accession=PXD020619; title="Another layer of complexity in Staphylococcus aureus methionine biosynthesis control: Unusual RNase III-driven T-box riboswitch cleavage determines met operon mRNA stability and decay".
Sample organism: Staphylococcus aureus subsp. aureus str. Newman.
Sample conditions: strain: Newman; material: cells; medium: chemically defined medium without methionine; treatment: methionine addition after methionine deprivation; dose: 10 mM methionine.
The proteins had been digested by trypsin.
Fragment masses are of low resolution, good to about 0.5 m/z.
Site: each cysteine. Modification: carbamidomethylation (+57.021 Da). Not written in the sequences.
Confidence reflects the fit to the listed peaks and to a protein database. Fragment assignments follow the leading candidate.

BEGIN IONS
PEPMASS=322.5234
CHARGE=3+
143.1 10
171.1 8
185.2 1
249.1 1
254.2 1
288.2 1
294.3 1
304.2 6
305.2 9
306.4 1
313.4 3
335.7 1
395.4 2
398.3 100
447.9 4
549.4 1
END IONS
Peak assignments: y(4)+ = 549.4; y(6)++ +FV = 398.3; y(7)++ +V = 447.9; b(2)+ +AV = 171.1; y(2)-H2O+ = 304.2; y(2)-NH3+ = 305.2; a(2)+ = 143.1
Peptide candidates:
* AVFVNIR[+10.0083]H (prob. 75%)